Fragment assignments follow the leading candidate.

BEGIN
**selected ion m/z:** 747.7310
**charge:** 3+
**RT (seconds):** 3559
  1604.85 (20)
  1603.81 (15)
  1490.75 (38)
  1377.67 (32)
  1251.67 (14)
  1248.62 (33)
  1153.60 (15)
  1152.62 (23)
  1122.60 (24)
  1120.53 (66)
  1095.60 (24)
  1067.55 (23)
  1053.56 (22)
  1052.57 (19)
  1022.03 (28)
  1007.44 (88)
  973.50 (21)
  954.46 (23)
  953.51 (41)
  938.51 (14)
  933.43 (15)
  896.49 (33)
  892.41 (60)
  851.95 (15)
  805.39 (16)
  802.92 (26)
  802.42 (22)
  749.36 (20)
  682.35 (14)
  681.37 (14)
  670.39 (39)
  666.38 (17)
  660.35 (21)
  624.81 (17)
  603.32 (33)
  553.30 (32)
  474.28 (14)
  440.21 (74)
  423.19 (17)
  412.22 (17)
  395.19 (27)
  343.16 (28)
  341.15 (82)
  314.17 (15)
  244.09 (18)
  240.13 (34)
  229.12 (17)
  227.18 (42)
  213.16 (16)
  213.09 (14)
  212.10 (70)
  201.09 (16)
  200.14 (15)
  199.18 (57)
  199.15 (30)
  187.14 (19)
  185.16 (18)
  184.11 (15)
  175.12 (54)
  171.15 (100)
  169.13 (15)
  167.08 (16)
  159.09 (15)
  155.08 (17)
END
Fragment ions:
ion	m/z
y1	175.12
y3	474.28
y4	603.32
y6	805.39
y7	892.41
y8	1007.44
y9	1120.53
y10	1248.62
y10(2+)	624.81
y11	1377.67
y12	1490.75
y13	1603.81
y13(2+)	802.42
y14(2+)	851.95
y16(2+)	973.50
y17(2+)	1022.03
b2	199.15
b12-H2O(2+)	666.38
a2	171.15
internal PNE	341.15
internal NEV	343.16
internal VPNE	440.21
immonium W	159.09
y13(2+) iso1	802.92
Putative IDs:
- VVPNEVILEKIDSSDEWIR | secure, 99%
PTMs: none; Monoisotopic mass: 2240.1689 Da; Error: +1.0 ppm; Share of listed intensity explained: 50%; Backbone bonds with an ion: 14 of 18; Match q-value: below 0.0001; Source protein: Beta-ketoacyl-[acyl-carrier-protein] synthase III (fabH, A0ABY6I4M9); Protein positions: 26-44; Taxon: Streptomyces peucetius; Stretches of unproven order: N4-E5, S14-D15, W17-I18

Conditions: This sample is of Streptomyces peucetius subsp. caesius origin. Biomass lysed in SDS buffer, chloroform-methanol precipitation, RapiGest, DTT/iodoacetamide, trypsin digestion, StageTip C18 desalting; nanoLC (HSS T3 C18) on Q Exactive HF, positive DDA, MaxQuant LFQ. Digested with trypsin. Spectra were acquired by HCD fragmentation; the instrument was Q Exactive HF.